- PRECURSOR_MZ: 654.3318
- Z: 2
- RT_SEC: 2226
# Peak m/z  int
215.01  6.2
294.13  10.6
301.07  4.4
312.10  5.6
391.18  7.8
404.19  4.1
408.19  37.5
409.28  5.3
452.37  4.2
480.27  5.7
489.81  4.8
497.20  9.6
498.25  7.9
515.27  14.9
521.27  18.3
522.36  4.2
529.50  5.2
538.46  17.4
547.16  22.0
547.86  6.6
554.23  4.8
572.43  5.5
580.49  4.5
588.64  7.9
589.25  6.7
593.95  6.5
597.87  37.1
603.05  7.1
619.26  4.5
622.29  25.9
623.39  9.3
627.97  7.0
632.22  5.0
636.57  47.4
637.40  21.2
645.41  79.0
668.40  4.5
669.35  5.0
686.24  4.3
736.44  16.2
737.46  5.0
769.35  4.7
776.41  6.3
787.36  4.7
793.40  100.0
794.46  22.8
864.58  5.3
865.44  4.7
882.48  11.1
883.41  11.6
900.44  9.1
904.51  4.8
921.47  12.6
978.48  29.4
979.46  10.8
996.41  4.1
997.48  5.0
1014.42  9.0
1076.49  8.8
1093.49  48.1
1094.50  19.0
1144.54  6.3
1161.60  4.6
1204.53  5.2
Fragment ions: 215.01 b(2); 294.13 y(2); 312.10 b(3)-H2O; 391.18 y(3)-NH3; 408.19 y(3); 409.28 y(3) isotope; 489.81 y(9)++; 497.20 b(5)-H2O; 515.27 b(5); 521.27 y(4); 522.36 y(4) isotope; 538.46 y(10)-H2O++; 547.16 y(10)++; 554.23 b(6)-H2O; 597.87 y(11)++; 622.29 y(5); 623.39 y(5) isotope; 645.41 precursor-H2O++; 668.40 b(7)-H2O; 669.35 b(7)-NH3; 686.24 b(7); 736.44 y(6); 737.46 y(6) isotope; 769.35 b(8)-H2O; 776.41 y(7)-NH3; 787.36 b(8); 793.40 y(7); 794.46 y(7) isotope; 882.48 b(9)-H2O; 883.41 b(9)-NH3; 900.44 b(9); 904.51 y(8)-NH3; 921.47 y(8); 978.48 y(9); 979.46 y(9) isotope; 996.41 b(10)-H2O; 997.48 b(10)-NH3; 1014.42 b(10); 1076.49 y(10)-NH3; 1093.49 y(10); 1094.50 y(10) isotope; 1144.54 b(11)-NH3; 1161.60 b(11)
Proposed peptide: LTDGQGNTINFK
Match probability: 99%
Modified residues: none; Chemical formula: C56H90N16O20; Monoisotopic mass: 1306.6517 Da; Precursor mass error: -2.0 ppm; Explained intensity: 80%; Cleavages seen: 11 of 11; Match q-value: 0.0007; Order not fixed by the main ion series: none

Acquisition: The peptides come from proteins digested with trypsin. Spectra were acquired by CID fragmentation; the instrument was LTQ Orbitrap Velos. The fragment scans are low resolution (about ±0.5 m/z).